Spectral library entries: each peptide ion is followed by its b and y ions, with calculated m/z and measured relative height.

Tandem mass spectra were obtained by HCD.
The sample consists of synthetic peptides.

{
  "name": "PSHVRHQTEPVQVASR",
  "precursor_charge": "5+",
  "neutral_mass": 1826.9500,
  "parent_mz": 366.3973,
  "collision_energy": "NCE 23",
  "masses": [167.098, 175.119, 185.092, 216.632, 262.151, 333.188, 357.693, 358.181, 390.532, 421.723, 423.555, 432.257, 466.241, 472.246, 536.768, 560.315, 585.294, 626.326, 634.828, 698.858, 842.438, 1072.528],
  "heights": [2, 9, 1, 3, 29, 85, 3, 34, 100, 4, 3, 56, 1, 7, 63, 5, 64, 3, 42, 7, 1, 2],
  "ann": ["y3^2", "y1", "b2", "y4^2", "y2", "y3", "b6^2", "b9^3", "b10^3", "b7^2", "b11^3", "y4", "b12^3", "b8^2", "b9^2", "y5", "b10^2", "y11^2", "b11^2", "b12^2", "b7", "b9"]
}

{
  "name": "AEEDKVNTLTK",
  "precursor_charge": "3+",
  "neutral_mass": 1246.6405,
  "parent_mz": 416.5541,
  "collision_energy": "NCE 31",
  "masses": [147.113, 201.087, 248.160, 361.245, 402.253, 459.766, 462.292, 524.288, 576.335, 588.809, 675.404, 803.499, 918.525],
  "heights": [83, 100, 93, 28, 29, 47, 19, 50, 68, 39, 66, 21, 18],
  "ann": ["y1", "b2", "y2", "y3", "y7^2", "y8^2", "y4", "y9^2", "y5", "y10^2", "y6", "y7", "y8"]
}

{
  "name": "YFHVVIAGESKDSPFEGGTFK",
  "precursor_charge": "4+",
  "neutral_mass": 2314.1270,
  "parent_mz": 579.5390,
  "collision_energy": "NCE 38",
  "masses": [147.113, 294.181, 311.139, 395.229, 441.721, 448.198, 452.250, 509.272, 547.266, 606.798, 638.314, 646.335, 650.314, 673.841, 717.357, 743.346, 759.419, 778.865, 785.383, 830.456, 882.436, 969.468, 1016.520, 1084.495],
  "heights": [40, 34, 3, 9, 3, 100, 13, 65, 58, 3, 42, 52, 6, 4, 17, 6, 13, 7, 14, 6, 22, 15, 3, 17],
  "ann": ["y1", "y2", "b2", "y3", "y8^2", "b3", "y4", "y5", "b4", "y11^2", "y6", "b5", "y12^2", "b12^2", "b13^2", "y14^2", "b6", "y15^2", "y7", "b7", "y8", "y9", "b9", "y10"]
}

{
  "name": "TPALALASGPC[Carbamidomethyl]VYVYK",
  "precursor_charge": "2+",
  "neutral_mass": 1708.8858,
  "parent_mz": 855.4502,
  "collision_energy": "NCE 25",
  "masses": [147.113, 199.108, 270.145, 310.176, 383.229, 409.245, 454.266, 567.350, 572.308, 638.387, 725.419, 804.926, 928.460, 985.481, 1072.513, 1138.593, 1143.550, 1256.634, 1301.656, 1327.672, 1400.724, 1511.793, 1563.788],
  "heights": [18, 9, 37, 22, 49, 13, 50, 49, 17, 39, 17, 9, 32, 69, 100, 6, 96, 76, 5, 64, 12, 9, 6],
  "ann": ["y1", "b2", "b3", "y2", "b4", "y3", "b5", "b6", "y4", "b7", "b8", "y15^2", "y7", "y8", "y9", "b12", "y10", "y11", "b13", "y12", "b14", "y14", "b15"]
}

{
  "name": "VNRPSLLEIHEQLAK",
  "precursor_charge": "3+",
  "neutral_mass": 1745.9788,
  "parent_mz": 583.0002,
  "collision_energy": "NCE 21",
  "masses": [147.113, 218.150, 334.198, 363.201, 370.220, 390.740, 419.743, 455.261, 459.293, 484.264, 511.803, 580.333, 588.335, 644.854, 667.389, 708.883, 725.394, 765.425, 780.473, 800.944, 838.478, 909.515, 967.521, 1022.599],
  "heights": [52, 15, 6, 51, 6, 12, 76, 34, 11, 21, 15, 60, 43, 23, 17, 14, 50, 48, 14, 100, 23, 67, 16, 21],
  "ann": ["y1", "y2", "b6^2", "y6^2", "b3", "b7^2", "y7^2", "b8^2", "y4", "y8^2", "b9^2", "b10^2", "y5", "b11^2", "b6", "b12^2", "y6", "b13^2", "b7", "b14^2", "y7", "b8", "y8", "b9"]
}

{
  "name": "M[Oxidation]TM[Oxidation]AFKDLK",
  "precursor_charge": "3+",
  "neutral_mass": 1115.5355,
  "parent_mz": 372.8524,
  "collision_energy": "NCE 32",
  "masses": [147.113, 188.116, 249.090, 252.163, 260.197, 325.697, 361.216, 375.224, 396.126, 434.733, 503.319, 650.387, 721.424],
  "heights": [92, 1, 6, 3, 100, 7, 7, 25, 2, 7, 19, 16, 12],
  "ann": ["y1", "y3^2", "b2", "y4^2", "y2", "y5^2", "y6^2", "y3", "b3", "y7^2", "y4", "y5", "y6"]
}

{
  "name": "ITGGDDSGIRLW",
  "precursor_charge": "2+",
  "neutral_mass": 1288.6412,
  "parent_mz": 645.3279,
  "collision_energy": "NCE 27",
  "masses": [205.097, 215.139, 272.160, 318.181, 329.182, 423.727, 444.209, 474.282, 481.241, 486.741, 509.751, 538.262, 543.283, 559.236, 587.366, 588.786, 644.388, 646.268, 703.289, 731.420, 816.373, 846.447, 961.474, 972.474, 1018.495, 1075.517, 1085.559, 1176.564],
  "heights": [10, 55, 1, 7, 2, 1, 5, 20, 1, 6, 1, 7, 5, 3, 5, 42, 19, 1, 3, 22, 1, 16, 8, 6, 13, 100, 3, 33],
  "ann": ["y1", "b2", "b3", "y2", "b4", "y7^2", "b5", "y3", "y8^2", "b10^2", "y9^2", "y10^2", "b11^2", "b6", "y4", "y11^2", "y5", "b7", "b8", "y6", "b9", "y7", "y8", "b10", "y9", "y10", "b11", "y11"]
}

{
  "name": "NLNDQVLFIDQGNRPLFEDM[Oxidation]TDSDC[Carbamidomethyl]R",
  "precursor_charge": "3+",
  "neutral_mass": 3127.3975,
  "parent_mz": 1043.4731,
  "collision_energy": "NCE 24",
  "masses": [175.119, 228.134, 335.150, 457.204, 537.209, 585.263, 684.331, 797.415, 914.883, 944.484, 978.912, 1015.346, 1036.426, 1092.968, 1166.502, 1188.568, 1223.044, 1272.578, 1336.608, 1394.121, 1451.143],
  "heights": [8, 31, 17, 13, 7, 9, 23, 9, 13, 14, 19, 7, 51, 26, 77, 10, 100, 24, 28, 43, 49],
  "ann": ["y1", "b2", "y2", "b4", "y4", "b5", "b6", "b7", "y15^2", "b8", "y16^2", "y8", "y17^2", "y18^2", "y19^2", "b20^2", "y20^2", "y21^2", "y22^2", "y23^2", "y24^2"]
}

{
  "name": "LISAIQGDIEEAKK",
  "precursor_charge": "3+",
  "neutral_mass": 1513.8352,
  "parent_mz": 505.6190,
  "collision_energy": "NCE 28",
  "masses": [147.113, 227.175, 275.208, 314.207, 346.245, 359.211, 385.245, 475.287, 498.329, 509.264, 565.806, 601.325, 604.330, 644.841, 701.383, 717.414, 832.441, 889.463, 1017.521, 1130.605, 1240.642],
  "heights": [7, 19, 2, 1, 3, 1, 3, 3, 1, 10, 19, 8, 5, 100, 15, 4, 2, 18, 12, 1, 1],
  "ann": ["y1", "b2", "y2", "b3", "y3", "y6^2", "b4", "y4", "b5", "y9^2", "y10^2", "y11^2", "y5", "y12^2", "y13^2", "y6", "y7", "y8", "y9", "y10", "b12"]
}

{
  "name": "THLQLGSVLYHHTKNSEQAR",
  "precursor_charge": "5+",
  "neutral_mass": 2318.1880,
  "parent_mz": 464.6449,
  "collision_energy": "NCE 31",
  "masses": [175.119, 239.114, 240.632, 246.156, 297.174, 352.198, 357.516, 374.215, 403.202, 416.717, 457.557, 467.241, 480.257, 495.252, 503.257, 528.274, 535.771, 557.285, 576.292, 577.309, 590.289, 593.341, 604.300, 649.334, 650.362, 685.832, 704.332, 737.394, 742.374, 744.391, 791.908, 832.427, 835.424, 863.935, 933.475, 1070.534, 1207.593],
  "heights": [10, 75, 7, 8, 1, 65, 5, 20, 18, 7, 16, 9, 100, 41, 12, 19, 47, 10, 15, 5, 26, 5, 55, 1, 5, 53, 37, 3, 56, 1, 8, 16, 2, 4, 25, 18, 1],
  "ann": ["y1", "b2", "b4^2", "y2", "b5^2", "b3", "y9^3", "y3", "y10^3", "y7^2", "y11^3", "y8^2", "b4", "y12^3", "y4", "y13^3", "y9^2", "y14^3", "y15^3", "b15^3", "y5", "b5", "y10^2", "b17^3", "b6", "y11^2", "y6", "b7", "y12^2", "b13^2", "y13^2", "y7", "y14^2", "y15^2", "y8", "y9", "y10"]
}

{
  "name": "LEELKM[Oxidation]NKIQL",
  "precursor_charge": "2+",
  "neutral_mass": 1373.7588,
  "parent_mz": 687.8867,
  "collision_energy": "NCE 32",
  "masses": [132.102, 243.134, 260.160, 372.177, 373.245, 445.760, 485.261, 501.340, 501.768, 502.302, 558.310, 566.823, 613.356, 615.382, 622.339, 631.345, 760.391, 762.418, 874.434, 890.513, 1002.529, 1003.597, 1115.613, 1132.639],
  "heights": [3, 100, 29, 56, 6, 9, 12, 7, 13, 6, 16, 17, 10, 4, 25, 32, 14, 16, 9, 26, 19, 14, 26, 10],
  "ann": ["y1", "b2", "y2", "b3", "y3", "y7^2", "b4", "y4", "b8^2", "y8^2", "b9^2", "y9^2", "b5", "y5", "b10^2", "y10^2", "b6", "y6", "b7", "y7", "b8", "y8", "b9", "y9"]
}

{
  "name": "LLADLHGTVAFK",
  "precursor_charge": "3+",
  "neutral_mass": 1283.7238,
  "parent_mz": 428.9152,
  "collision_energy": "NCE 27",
  "masses": [147.113, 227.175, 294.181, 298.213, 332.195, 365.218, 380.211, 436.753, 494.267, 529.785, 565.334, 586.327, 622.356, 759.415, 872.499, 987.526],
  "heights": [15, 21, 11, 3, 4, 7, 31, 35, 16, 100, 3, 66, 27, 22, 3, 4],
  "ann": ["y1", "b2", "y2", "b3", "b6^2", "y3", "y7^2", "y8^2", "y9^2", "y10^2", "y5", "y11^2", "y6", "y7", "y8", "y9"]
}

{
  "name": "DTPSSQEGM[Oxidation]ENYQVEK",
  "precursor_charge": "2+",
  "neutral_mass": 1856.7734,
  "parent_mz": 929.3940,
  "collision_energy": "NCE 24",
  "masses": [147.113, 217.082, 276.155, 314.135, 375.224, 401.167, 488.199, 503.282, 616.257, 666.346, 685.798, 729.314, 745.300, 772.830, 780.389, 802.321, 821.357, 871.881, 909.431, 949.357, 1056.467, 1078.399, 1113.488, 1192.442, 1242.531, 1355.506, 1370.589, 1457.621, 1483.564, 1544.653, 1582.633, 1641.706, 1711.675],
  "heights": [2, 1, 5, 1, 5, 1, 1, 3, 2, 2, 1, 3, 3, 1, 2, 1, 100, 2, 2, 1, 1, 1, 9, 1, 6, 1, 2, 2, 1, 1, 1, 1, 1],
  "ann": ["y1", "b2", "y2", "b3", "y3", "b4", "b5", "y4", "b6", "y5", "y11^2", "y12^2", "b7", "y13^2", "y6", "b8", "y14^2", "y15^2", "y7", "b9", "y8", "b10", "y9", "b11", "y10", "b12", "y11", "y12", "b13", "y13", "b14", "y14", "b15"]
}

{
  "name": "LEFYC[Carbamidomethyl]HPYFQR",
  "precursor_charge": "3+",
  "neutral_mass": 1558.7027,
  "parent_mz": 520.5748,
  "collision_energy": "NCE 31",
  "masses": [175.119, 243.134, 303.178, 355.685, 390.202, 424.214, 450.246, 504.229, 585.761, 613.309, 659.295, 710.362, 723.817, 847.421, 1007.452, 1170.515],
  "heights": [8, 39, 3, 7, 1, 15, 7, 26, 25, 9, 86, 100, 29, 23, 13, 3],
  "ann": ["y1", "b2", "y2", "y5^2", "b3", "y6^2", "y3", "y7^2", "y8^2", "y4", "y9^2", "y5", "y10^2", "y6", "y7", "y8"]
}